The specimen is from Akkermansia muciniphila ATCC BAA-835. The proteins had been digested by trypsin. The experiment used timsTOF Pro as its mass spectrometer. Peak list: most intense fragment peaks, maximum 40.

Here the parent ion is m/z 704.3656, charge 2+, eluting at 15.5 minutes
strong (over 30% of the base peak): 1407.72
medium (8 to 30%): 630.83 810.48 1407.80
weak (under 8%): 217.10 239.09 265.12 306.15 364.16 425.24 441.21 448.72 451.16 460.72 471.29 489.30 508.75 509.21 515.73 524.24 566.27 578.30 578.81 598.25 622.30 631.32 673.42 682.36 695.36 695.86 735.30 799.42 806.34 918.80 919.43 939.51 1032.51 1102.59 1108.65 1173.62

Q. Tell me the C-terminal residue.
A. Lysine [K].

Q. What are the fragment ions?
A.
m/z 489.30: y4
m/z 673.42: y6 +AL
m/z 810.48: y7 +H
m/z 939.51: y8 +E
m/z 1102.59: y9 +Y
m/z 1173.62: y10 +A
m/z 630.83: y11^2+ +S
m/z 306.15: b3 +FSA
m/z 598.25: b5 +YE
m/z 735.30: b6 +H
m/z 806.34: b7 +A
m/z 919.43: b8 +L
m/z 524.24: b9^2+ +Q
m/z 631.32: b11^2+ +TL
m/z 471.29: y4-18
m/z 578.30: y10-18^2+
m/z 217.10: b2-18
m/z 515.73: b9-17^2+
m/z 622.30: b11-18^2+
m/z 695.36: parent-18^2+
m/z 1407.72: parent
m/z 695.86: parent-18^2+ 13C

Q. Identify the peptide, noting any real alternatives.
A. FSAYEHALQTLK
Confidence: confident

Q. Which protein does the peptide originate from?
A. Glutamyl-tRNA synthetase class Ic (Amuc_1491, B2UL40), residues 81 to 92.